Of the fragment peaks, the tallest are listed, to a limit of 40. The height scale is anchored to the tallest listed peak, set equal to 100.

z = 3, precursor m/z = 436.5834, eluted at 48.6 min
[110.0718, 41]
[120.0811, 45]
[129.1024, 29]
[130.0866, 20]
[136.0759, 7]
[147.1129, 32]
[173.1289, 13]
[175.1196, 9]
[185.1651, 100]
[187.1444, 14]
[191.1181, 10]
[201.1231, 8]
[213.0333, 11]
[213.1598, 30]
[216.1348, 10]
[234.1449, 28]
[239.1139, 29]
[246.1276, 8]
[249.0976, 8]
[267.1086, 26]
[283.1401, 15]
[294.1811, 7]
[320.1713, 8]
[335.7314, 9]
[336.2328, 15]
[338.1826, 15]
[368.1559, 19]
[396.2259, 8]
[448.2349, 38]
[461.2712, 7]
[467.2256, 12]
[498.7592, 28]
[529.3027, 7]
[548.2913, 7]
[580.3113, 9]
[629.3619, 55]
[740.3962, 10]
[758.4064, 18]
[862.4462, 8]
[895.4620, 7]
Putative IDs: {"VLVTHEPANLSK": "confident, 99%"}
PTMs: none | Theoretical neutral mass: 1306.7245 Da | Mass error: +3.0 ppm | Share of listed intensity explained: 80% | Source protein: adenosine deaminase (adah-1, H2KYI5) | Residues: 90-101 | Species: Caenorhabditis elegans | Measured neutral mass: 1306.728 Da | Order not shown by the fragments: V1-L2, P7-A8, N9-L10
What each peak is: 110.07 Imm-H | 129.10 y_1-H2O | 130.09 y_1-NH3 | 147.11 y_1 | 173.13 int. VT-CO | 185.17 a_2 | 201.12 int. VT | 213.16 b_2 | 216.13 y_2-H2O | 234.14 y_2 | 239.11 int. TH | 249.10 int. HE-H2O | 267.11 int. HE | 283.14 int. PAN | 320.17 int. VTH-H2O | 338.18 int. VTH | 368.16 int. THE | 396.23 int. PANL | 448.23 y_8++ | 461.27 y_4 | 467.23 int. VTHE | 498.76 y_9++ | 548.29 y_10++ | 629.36 y_6 | 740.40 y_7-H2O | 758.41 y_7 | 895.46 y_8

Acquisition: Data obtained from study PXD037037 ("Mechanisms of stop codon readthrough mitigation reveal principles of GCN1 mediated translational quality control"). The study covers Caenorhabditis elegans and Homo sapiens. Digestion protease: trypsin. The measurements used Q Exactive HF as the mass spectrometer and HCD for fragmentation.